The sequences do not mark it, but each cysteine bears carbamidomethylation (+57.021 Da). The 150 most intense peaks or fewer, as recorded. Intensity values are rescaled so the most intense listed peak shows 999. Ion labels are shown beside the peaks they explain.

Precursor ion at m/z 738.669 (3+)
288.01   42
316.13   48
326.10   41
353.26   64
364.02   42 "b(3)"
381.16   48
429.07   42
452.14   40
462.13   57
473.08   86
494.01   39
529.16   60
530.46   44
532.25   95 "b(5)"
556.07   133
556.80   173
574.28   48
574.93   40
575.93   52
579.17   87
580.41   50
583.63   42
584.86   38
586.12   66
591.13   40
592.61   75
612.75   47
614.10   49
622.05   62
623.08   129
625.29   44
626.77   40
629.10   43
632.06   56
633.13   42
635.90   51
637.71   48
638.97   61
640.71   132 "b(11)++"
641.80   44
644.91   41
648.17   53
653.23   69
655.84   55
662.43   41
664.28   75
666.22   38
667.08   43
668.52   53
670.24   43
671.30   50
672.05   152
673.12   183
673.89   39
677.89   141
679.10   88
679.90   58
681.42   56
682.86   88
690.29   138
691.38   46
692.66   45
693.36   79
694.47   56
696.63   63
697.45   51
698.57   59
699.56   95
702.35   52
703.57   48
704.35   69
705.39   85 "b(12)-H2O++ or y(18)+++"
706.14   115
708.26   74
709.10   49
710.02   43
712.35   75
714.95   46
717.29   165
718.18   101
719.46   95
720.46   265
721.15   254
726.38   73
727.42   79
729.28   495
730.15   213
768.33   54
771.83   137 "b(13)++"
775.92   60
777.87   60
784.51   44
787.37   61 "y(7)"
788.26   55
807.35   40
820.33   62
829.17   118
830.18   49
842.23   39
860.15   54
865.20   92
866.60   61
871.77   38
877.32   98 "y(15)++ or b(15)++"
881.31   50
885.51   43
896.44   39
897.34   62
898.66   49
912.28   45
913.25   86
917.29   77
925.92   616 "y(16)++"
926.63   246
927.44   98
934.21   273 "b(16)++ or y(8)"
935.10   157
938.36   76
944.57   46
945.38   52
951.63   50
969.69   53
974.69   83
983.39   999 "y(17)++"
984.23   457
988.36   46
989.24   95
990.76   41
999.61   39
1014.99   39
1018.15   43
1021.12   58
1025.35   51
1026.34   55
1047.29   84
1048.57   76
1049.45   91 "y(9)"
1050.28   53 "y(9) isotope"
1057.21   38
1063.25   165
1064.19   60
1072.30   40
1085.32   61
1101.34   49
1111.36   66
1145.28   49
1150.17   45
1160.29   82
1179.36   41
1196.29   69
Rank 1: TM[+15.9949]DPADENKFDFDPLDVTK
Match confidence: 99%
PTMs: oxidation on M2 | Intensity explained: 20% | Taxon: Ceratopteris richardii | Observed mass: 2212.985 Da | Order taken from the database: T1-M2, P4-A5, D6-F10, P14-K19

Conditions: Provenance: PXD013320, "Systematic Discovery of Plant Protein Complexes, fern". The analysed material came from Ceratopteris richardii. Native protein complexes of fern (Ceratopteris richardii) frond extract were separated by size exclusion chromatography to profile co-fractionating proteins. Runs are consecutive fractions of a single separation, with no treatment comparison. Sample details: run type: fraction series; material: frond extract; extract: native extract, size exclusion chromatography. Proteolytic enzyme: trypsin. For these measurements the instrument was Orbitrap Fusion. Expect fragment mass errors of up to 0.5 m/z.